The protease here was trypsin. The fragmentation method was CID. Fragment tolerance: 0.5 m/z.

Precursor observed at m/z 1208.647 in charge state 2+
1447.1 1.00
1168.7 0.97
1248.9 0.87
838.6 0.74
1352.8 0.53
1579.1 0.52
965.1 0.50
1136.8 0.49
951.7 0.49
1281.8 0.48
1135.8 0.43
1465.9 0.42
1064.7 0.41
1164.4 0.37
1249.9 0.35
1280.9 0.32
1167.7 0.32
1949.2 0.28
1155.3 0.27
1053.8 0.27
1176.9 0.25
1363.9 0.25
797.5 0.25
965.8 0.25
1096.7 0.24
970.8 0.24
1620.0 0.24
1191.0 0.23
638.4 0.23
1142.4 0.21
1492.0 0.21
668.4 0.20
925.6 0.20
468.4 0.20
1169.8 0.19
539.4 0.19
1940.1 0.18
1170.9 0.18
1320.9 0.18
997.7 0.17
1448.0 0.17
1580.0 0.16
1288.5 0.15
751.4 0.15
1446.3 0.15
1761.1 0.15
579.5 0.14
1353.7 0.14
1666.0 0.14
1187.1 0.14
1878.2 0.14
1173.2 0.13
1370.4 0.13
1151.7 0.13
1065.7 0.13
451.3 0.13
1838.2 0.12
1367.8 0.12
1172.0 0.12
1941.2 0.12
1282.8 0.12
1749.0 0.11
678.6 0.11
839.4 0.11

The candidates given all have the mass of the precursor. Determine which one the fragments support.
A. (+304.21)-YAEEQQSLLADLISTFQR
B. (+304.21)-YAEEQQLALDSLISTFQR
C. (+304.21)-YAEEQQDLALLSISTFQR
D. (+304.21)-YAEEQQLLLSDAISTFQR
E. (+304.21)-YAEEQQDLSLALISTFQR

Candidate C, (+304.21)-YAEEQQDLALLSISTFQR.

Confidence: 0.99
Peak annotations: b7 1168.7, y11 1248.9, y7 838.6, b9 1352.8, b11 1579.1, y8 951.7, b8 1281.8, y10 1135.8, b10 1465.9, y9 1064.7, y11 M+1 1249.9, y17 1949.2, y12 1363.9, b4 797.5, y14 1620.0, y5 638.4, y13 1492.0, b3 668.4, b5 925.6, b1 468.4, b7 M+1 1169.8, b2 539.4, b11 M+1 1580.0, b13-18 1761.1, b9 M+1 1353.7, b12 1666.0, y16 1878.2, b7-17 1151.7, y9 M+1 1065.7, a14 1838.2, b8 M+1 1282.8, y15 1749.0, y7 M+1 839.4